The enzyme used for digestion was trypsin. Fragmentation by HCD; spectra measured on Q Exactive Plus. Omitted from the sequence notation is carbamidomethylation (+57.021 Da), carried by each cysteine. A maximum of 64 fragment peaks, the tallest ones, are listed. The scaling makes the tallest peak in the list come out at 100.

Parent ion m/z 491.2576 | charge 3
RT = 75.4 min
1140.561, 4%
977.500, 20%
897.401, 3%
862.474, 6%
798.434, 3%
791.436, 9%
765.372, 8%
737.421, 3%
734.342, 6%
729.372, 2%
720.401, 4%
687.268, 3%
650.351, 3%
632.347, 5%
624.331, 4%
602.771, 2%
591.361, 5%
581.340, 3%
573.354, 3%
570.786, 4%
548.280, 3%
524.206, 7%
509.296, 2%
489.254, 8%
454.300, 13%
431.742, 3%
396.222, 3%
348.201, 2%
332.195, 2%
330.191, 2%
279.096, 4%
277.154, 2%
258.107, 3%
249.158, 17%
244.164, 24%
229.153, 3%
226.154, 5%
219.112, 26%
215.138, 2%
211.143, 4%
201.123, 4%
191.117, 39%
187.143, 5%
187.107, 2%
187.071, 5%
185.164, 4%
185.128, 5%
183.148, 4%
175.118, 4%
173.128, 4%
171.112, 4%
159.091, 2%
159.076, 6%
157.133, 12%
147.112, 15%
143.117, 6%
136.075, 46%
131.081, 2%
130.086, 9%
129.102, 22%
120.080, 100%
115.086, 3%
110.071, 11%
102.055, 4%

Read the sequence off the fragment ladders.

The precursor appears at m/z 491.2576 with charge 3+; its neutral mass is 1470.751 Da.

y series, read from the C-terminus, starting from water plus a proton (19.018):
y1 147.112: +128.094 = K
y2 244.164: +97.052 = P
y4 454.300: +210.136 = a gap that may be L/I + P (this step gives no order)
y5 591.361: +137.061 = H
y6 720.401: +129.040 = E
y7 791.436: +71.035 = A
y8 862.474: +71.038 = A
y9 977.500: +115.026 = D
y10 1140.561: +163.061 = Y
Last y ion to whole peptide (MH+): 331.20 = a stretch of undetermined residues

b ladder (N-terminus first), start = proton (1.007):
b2 219.112: +218.105 = a gap that may be A + F (this step gives no order)
b3 332.195: +113.083 = L/I

Result: [218.105 Da]LYDAAEH[210.136 Da]PK, incomplete where a mass is shown. L = Leu or Ile.

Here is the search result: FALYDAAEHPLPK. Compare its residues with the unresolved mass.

FA weighs 218.106, for the gap of 218.105.
PL weighs 210.137, for the gap of 210.136.
Peptide mass: 1470.751 Da (calculated).

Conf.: almost certain, 99%
Fragment assignments: 120.080 [imm(F)], 136.075 [imm(Y)], 191.117 [a2+], 219.112 [b2+], 244.164 [y2+], 129.102 [y1-H2O+], 977.500 [y9+], 249.158 [int(LY-CO)], 147.112 [y1+], 454.300 [y4+], 157.133 [int(AL-CO)], 110.071 [imm(H)], 791.436 [y7+], 130.086 [y1-NH3+], 489.254 [y9++], 159.076 [int(DA-CO)], 734.342 [b7-H2O+], 862.474 [y8+], 185.128 [int(AL)], 591.361 [y5+], 187.071 [int(DA)], 226.154 [y2-H2O+], 102.055 [imm(E)], 279.096 [int(YD)], 570.786 [y10++], 1140.561 [y10+], 183.148 [int(PL-CO)], 720.401 [y6+], 211.143 [int(PL)], 431.742 [y8++], 396.222 [y7++], 258.107 [int(DAA)], 332.195 [b3+], 277.154 [int(LY)], 348.201 [int(HPL)]